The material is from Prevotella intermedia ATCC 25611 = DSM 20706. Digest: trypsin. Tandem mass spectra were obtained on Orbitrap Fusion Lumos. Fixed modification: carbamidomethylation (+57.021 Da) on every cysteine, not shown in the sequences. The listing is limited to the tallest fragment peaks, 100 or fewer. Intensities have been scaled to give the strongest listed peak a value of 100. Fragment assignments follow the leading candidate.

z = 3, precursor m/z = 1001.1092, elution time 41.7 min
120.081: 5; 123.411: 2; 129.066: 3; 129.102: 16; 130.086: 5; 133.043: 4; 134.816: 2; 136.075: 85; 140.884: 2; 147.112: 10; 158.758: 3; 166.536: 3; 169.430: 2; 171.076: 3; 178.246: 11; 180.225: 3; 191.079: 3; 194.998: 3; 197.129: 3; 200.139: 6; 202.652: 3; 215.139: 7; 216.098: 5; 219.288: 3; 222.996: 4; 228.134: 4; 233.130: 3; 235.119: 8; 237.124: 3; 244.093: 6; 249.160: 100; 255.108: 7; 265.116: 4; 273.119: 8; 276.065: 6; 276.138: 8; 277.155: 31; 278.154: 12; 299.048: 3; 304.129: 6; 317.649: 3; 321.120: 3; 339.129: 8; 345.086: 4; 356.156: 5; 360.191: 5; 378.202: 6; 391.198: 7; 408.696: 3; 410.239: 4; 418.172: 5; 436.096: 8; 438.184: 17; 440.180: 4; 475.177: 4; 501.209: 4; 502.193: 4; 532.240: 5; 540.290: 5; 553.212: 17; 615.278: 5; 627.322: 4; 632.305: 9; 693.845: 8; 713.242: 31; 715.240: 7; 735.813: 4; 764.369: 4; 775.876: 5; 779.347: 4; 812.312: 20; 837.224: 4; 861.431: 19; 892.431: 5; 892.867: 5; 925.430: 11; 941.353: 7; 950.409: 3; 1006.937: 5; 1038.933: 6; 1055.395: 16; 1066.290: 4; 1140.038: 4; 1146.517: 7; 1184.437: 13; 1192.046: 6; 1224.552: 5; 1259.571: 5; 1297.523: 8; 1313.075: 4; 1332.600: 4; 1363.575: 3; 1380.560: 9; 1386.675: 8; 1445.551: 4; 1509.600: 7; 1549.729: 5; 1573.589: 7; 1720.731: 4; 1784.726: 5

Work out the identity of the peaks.
y1 147.112, y2 278.154, y3 438.184, y4 553.212, y5 713.242, y6 812.312, y7 941.353, y8 1055.395, y9 1184.437, y10 1297.523, y12 1573.589, b2 277.155, b3 378.202, y1-H2O 129.102, y1-NH3 130.086, y11-CH4SO 1380.560, y12-CH4SO 1509.600, y14-CH4SO 1784.726, b3-H2O 360.191, b5-NH3 532.240, b6-H2O 632.305, a2 249.160, internal IT-H2O 197.129, internal LN-CO 200.139, internal IT 215.139, internal TN 216.098, internal LN 228.134, internal TY-CO 237.124, internal EN 244.093, internal TNG-H2O 255.108, internal TY 265.116, internal TNG 273.119, internal CD 276.065, internal M[Oxidation]K 276.138, internal YLN 391.198, internal CDC 436.096, Imm-C(cam) 133.043, Imm-Y 136.075

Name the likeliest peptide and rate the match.
YITNGTYLNIM[Oxidation]KEM[Oxidation]LENEVCDCMK
Posterior probability: 99%
Not ruled out: -

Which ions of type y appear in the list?
y1, y2, y3, y4, y5, y6, y7, y8, y9, y10 and y12.

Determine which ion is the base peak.
Assignment for m/z 249.160: a2, i.e. the first 2 residues (YI), charge 1+, minus CO.